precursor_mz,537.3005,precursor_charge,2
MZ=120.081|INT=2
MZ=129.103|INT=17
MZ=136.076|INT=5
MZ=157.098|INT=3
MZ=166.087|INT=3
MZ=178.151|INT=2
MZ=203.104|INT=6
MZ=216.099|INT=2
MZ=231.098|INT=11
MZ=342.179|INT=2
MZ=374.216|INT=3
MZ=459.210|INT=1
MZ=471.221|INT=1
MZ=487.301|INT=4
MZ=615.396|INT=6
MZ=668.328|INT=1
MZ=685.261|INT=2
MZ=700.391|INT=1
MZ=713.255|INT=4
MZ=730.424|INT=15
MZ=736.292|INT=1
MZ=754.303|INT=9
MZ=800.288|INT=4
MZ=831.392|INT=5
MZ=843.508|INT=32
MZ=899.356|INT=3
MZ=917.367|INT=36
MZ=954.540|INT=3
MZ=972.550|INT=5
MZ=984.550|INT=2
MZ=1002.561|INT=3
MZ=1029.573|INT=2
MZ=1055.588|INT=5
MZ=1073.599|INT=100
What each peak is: [(374.216, "y3"), (487.301, "y4"), (615.396, "y5"), (730.424, "y6"), (843.508, "y7"), (972.550, "y8"), (231.098, "b2"), (459.210, "b4"), (700.391, "b6"), (984.550, "b8"), (954.540, "y8-H2O"), (203.104, "a2"), (1073.599, "p")]
Possible sequences:
- TELDKIRQA [99%]
Calculated monoisotopic mass: 1072.5877 Da | Precursor mass error: -1.1 ppm | Matched intensity: 63% | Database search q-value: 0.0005 | Protein match: Cytoplasmic dynein 1 heavy chain 1 (DYNC1H1, Q14204) | Protein positions: 348-356 | Observed mass: 1072.586 Da | Residues whose order the peaks leave open: R7-Q8

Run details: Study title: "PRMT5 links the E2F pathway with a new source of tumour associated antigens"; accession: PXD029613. Species of origin: Homo sapiens. Recorded for this sample: strain: HCT116; material: colon cancer cells. Protease digestion: not performed. Mass spectrometer: Orbitrap Fusion Lumos.